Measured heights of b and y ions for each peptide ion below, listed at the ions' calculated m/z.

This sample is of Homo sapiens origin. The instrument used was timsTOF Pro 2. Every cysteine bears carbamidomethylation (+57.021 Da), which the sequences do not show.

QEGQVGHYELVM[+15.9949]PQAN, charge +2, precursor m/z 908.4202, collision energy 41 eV
332.156	38	y3
429.209	100	y4
542.257	16	b5
576.245	12	y5
599.278	16	b6
675.313	17	y6
899.401	18	b8
917.440	23	y8
1028.443	7	b9
1141.527	24	b10
1240.596	17	b11
1387.631	15	b12
1484.684	17	b13

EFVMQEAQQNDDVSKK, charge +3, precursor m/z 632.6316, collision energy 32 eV
277.118	64	b2
376.187	35	b3
461.308	43	y4
566.783	42	y10^2
576.335	40	y5
631.305	100	y11^2
691.362	20	y6
695.334	49	y12^2
760.854	56	y13^2
764.328	33	b6
810.388	38	y14^2
933.464	24	y8
1061.522	19	y9

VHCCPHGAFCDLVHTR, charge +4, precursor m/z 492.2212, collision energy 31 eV
207.116	34	y3^2
237.135	49	b2
276.167	21	y2
370.706	40	y6^2
397.165	12	b3
413.226	83	y3
424.668	13	b7^2
460.187	84	b8^2
512.294	76	y4
524.256	23	y8^2
533.721	48	b9^2
557.196	23	b4
559.774	37	y9^2
588.285	50	y10^2
613.736	30	b10^2
625.378	100	y5
654.249	41	b5
656.814	73	y11^2
671.250	25	b11^2
705.341	24	y12^2
727.792	48	b12^2
740.405	35	y6
785.356	21	y13^2
791.308	34	b6
848.329	22	b7
865.371	62	y14^2
900.436	28	y7
919.366	30	b8
1047.504	10	y8
1066.435	27	b9
1118.541	19	y9
1175.563	19	y10
1312.621	16	y11
1341.492	13	b11
1409.674	26	y12

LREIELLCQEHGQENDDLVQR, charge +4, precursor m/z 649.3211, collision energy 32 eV
303.178	30	y2
377.727	54	b6^2
399.235	32	b3
402.246	100	y3
512.319	38	b4
515.330	21	y4
630.357	41	y5
641.362	62	b5
642.834	32	b10^2
655.808	8	y11^2
739.875	4	b12^2
745.384	32	y6
754.446	51	b6
784.358	29	y13^2
803.904	31	b13^2
859.427	24	y7
864.374	25	y14^2
867.530	21	b7
868.425	15	b14^2
920.916	33	y15^2
925.447	17	b15^2
982.960	15	b16^2
1040.474	35	b17^2
1041.979	20	y17^2
1097.016	19	b18^2
1173.549	18	y10
1284.662	16	b10

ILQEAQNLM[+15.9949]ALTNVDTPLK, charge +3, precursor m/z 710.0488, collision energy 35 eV
227.175	56	b2
260.197	73	y2
458.297	100	y4
484.277	56	b4
555.314	77	b5
573.324	17	y5
672.393	72	y6
786.436	54	y7
787.416	48	y14^2
797.415	28	b7
887.456	31	y16^2
887.483	59	y8
1000.567	62	y9
1071.604	46	y10

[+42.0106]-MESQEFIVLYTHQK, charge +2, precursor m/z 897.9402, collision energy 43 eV
513.278	100	y4
518.192	50	b4
647.234	96	b5
676.341	69	y5
789.425	88	y6
794.303	53	b6
888.494	57	y7
907.387	65	b7
1001.578	30	y8
1006.455	67	b8
1148.646	71	y9

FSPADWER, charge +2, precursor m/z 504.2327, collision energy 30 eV
235.108	47	b2
490.241	27	y3
605.268	72	y4
676.305	44	y5
704.304	24	b6
773.358	100	y6
860.390	17	y7

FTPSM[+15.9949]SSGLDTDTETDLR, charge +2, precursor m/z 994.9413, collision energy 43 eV
249.123	57	b2
288.203	100	y2
403.230	57	y3
580.244	61	b5
667.276	57	b6
734.368	17	y6
849.395	78	y7
950.443	70	y8
1065.469	59	y9
1178.554	63	y10
1235.575	81	y11